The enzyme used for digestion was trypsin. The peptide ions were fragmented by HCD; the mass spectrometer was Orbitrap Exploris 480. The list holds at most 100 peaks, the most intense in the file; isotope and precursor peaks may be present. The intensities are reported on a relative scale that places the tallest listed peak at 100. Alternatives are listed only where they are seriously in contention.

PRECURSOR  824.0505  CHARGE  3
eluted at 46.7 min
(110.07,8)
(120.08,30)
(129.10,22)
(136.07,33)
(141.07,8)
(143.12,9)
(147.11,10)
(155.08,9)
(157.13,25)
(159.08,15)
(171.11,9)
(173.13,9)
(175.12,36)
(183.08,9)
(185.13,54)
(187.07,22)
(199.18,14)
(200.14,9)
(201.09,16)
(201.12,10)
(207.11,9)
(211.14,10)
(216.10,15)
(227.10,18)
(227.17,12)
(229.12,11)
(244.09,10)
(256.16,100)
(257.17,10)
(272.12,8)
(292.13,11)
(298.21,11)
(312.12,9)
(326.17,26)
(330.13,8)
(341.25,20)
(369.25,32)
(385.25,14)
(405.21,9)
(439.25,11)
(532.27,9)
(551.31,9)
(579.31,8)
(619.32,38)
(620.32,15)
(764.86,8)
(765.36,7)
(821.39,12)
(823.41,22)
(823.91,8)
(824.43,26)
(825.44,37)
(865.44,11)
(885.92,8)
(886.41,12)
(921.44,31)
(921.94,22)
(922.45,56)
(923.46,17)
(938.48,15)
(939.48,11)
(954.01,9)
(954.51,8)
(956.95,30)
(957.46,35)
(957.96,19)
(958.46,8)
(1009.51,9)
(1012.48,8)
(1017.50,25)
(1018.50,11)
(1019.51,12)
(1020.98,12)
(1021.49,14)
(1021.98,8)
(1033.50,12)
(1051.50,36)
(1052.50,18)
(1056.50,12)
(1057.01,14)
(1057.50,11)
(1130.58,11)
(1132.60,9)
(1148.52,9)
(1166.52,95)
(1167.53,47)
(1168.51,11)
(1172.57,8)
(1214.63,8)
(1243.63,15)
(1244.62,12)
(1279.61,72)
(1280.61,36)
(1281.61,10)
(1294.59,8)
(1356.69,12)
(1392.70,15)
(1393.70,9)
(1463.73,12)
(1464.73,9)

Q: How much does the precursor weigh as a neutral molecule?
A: In daltons, 2469.130, from (m/z − 1.00728) × 3.

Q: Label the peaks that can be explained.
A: 175.12 y1 +R, 619.32 y5, 1294.59 y11, 764.86 y13++ +YA, 821.39 y14++ +I, 885.92 y15++ +E, 921.44 y16++ +A, 956.95 y17++ +A, 1020.98 y18++ +Q, 1056.50 y19++ +A, 187.07 b2 +GE, 244.09 b3 +G, 1148.52 b22++, 1012.48 y18-NH3++, 159.08 a2, 216.10 a3, 272.12 int AAE, 120.08 imm. F, 136.07 imm. Y, 620.32 y5 M+1, 765.36 y13++ M+1, 886.41 y15++ M+1, 921.94 y16++ M+1, 957.46 y17++ M+1, 957.96 y17++ M+2, 958.46 y17++ M+3, 1021.49 y18++ M+1, 1021.98 y18++ M+2, 1057.01 y19++ M+1, 1057.50 y19++ M+2

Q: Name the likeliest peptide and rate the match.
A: GEGDAQAAEIYAEAFGRDPEFAR
Estimated confidence: 99%
Likely also present: IAALLDEGSFVELDR [z=2] - 185.13 b2, 256.16 b3, 369.25 b4, 532.27 y4, 865.44 y7, 922.45 y8, 1051.50 y9, 1166.52 y10, 1279.61 y11, 1463.73 y13